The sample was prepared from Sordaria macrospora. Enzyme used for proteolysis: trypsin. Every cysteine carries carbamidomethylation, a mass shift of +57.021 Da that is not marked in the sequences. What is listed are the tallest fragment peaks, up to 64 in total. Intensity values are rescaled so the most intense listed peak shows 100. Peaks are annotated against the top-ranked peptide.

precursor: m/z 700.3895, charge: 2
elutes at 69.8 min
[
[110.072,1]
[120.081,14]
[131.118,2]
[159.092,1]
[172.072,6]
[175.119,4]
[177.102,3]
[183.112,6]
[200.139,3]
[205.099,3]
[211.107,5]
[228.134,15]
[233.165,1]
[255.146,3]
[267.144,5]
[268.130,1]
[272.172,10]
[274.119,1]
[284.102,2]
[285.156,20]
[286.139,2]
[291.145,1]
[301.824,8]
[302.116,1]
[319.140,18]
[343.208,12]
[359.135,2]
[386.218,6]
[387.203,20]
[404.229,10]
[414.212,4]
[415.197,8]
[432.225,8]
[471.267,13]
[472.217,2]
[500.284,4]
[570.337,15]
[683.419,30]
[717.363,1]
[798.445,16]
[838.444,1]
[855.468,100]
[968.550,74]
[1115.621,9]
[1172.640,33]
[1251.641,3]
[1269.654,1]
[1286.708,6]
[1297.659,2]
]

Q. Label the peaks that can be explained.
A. y1 = 175.119 | y2 = 272.172 | y3 = 343.208 | y4 = 471.267 | y5 = 570.337 | y6 = 683.419 | y7 = 798.445 | y8 = 855.468 | y9 = 968.550 | y10 = 1115.621 | y11 = 1172.640 | b2 = 228.134 | b3 = 285.156 | b4 = 432.225 | b7 = 717.363 | y2-NH3 = 255.146 | y8-NH3 = 838.444 | y12-NH3 = 1269.654 | b2-NH3 = 211.107 | b3-H2O = 267.144 | b3-NH3 = 268.130 | b4-H2O = 414.212 | b4-NH3 = 415.197 | a2 = 200.139 | a4 = 404.229 | internal NG = 172.072 | internal GF-CO = 177.102 | internal GF = 205.099 | internal LGD = 286.139 | internal NGF = 319.140 | immonium F = 120.081

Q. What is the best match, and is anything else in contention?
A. INGFLGDLVQAPR (99%)

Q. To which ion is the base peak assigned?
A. Peak at m/z 855.468, assigned y8: the last 8 residues (GDLVQAPR), charge 1+.